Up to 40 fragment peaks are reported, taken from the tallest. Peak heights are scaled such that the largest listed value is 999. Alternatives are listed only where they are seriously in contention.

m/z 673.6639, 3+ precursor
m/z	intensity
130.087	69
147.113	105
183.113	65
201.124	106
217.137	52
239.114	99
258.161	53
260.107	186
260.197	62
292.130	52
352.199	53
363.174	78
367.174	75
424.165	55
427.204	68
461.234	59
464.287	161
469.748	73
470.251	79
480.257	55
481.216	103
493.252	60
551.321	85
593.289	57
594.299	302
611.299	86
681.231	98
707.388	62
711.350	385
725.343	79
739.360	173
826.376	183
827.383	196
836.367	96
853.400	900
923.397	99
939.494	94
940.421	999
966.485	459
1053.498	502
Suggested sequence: GAMITHQNIINDC[Carbamidomethyl]SGFIK (prob. 0.99)
Formula: C86H139N25O27S2; Theoretical neutral mass: 2017.9714 Da; Precursor mass error: -0.7 ppm; Matched intensity: 78%; Backbone bonds with an ion: 12 of 17; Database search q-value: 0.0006; Organism: Mus musculus; Precursor neutral mass: 2017.970 Da; Stretches of unproven order: G1-M3, I4-H6, G15-F16
Ions assigned: 130.087 y1-17, 147.113 y1, 239.114 TH internal, 260.107 b3, 260.197 y2, 292.130 SGF internal, 352.199 ITH internal, 367.174 THQ internal, 427.204 b8(2+), 464.287 y4, 480.257 ITHQ internal, 481.216 THQN internal, 493.252 HQNI internal, 551.321 y5, 593.289 b6-18, 611.299 b6, 711.350 y6, 739.360 b7, 826.376 y7, 836.367 b8-17, 853.400 b8, 923.397 y8-17, 940.421 y8, 966.485 b9, 1053.498 y9

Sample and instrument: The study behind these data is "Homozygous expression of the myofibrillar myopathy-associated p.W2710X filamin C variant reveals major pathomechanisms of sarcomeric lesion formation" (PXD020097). The sample under study is from Mus musculus. Recorded for this sample: material: soleus muscle fiber sarcoplasm, laser-microdissected; extract: tryptic digest. The protease here was trypsin. The peptides were measured on Q Exactive.